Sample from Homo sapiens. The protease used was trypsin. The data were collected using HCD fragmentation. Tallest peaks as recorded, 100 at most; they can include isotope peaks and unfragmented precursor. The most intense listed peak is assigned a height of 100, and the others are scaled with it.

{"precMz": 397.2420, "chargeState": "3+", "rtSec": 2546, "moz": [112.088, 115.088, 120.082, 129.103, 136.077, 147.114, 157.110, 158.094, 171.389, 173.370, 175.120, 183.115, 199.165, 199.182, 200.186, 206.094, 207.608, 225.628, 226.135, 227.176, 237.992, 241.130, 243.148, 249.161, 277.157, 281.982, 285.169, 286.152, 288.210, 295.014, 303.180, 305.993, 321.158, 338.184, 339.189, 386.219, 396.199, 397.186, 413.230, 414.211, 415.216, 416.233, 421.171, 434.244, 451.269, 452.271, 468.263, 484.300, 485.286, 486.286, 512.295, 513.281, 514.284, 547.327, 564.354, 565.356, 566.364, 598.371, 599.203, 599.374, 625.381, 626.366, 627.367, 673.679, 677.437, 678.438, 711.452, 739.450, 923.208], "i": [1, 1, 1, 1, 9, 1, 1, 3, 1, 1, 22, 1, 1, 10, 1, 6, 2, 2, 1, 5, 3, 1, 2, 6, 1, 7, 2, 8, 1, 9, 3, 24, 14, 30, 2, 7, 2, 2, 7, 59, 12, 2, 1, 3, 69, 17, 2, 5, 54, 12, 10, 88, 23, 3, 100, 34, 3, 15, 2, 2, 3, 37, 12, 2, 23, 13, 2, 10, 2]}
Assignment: RQ[Deamidated]QVLLLYR [likely, 70%]; else RQQ[Deamidated]VLLLYR [unlikely, 30%]
Protein: LYR motif-containing protein 2 (LYRM2, Q9NU23) | Taxon: Homo sapiens | Measured neutral mass: 1188.704 Da
Fragment matches under the best match: 112.088 immonium R-NH3 | 136.077 immonium Y | 157.110 y1-H2O | 158.094 y1-NH3 | 175.120 y1 | 199.182 int. LL-CO | 200.186 int. LL-CO M+1 | 207.608 b3++ | 226.135 y3++ | 227.176 int. LL | 249.161 int. LY-CO | 277.157 int. LY | 286.152 b2 | 321.158 y2-NH3 | 338.184 y2 | 339.189 y2 M+1 | 386.219 a3 | 414.211 b3 | 415.216 b3 M+1 | 434.244 y3-NH3 | 451.269 y3 | 452.271 y3 M+1 | 485.286 a4 | 486.286 a4 M+1 | 513.281 b4 | 514.284 b4 M+1 | 547.327 y4-NH3 | 564.354 y4 | 565.356 y4 M+1 | 566.364 y4 M+2 | 598.371 a5 | 599.374 a5 M+1 | 626.366 b5 | 627.367 b5 M+1 | 677.437 y5 | 678.438 y5 M+1 | 711.452 a6 | 739.450 b6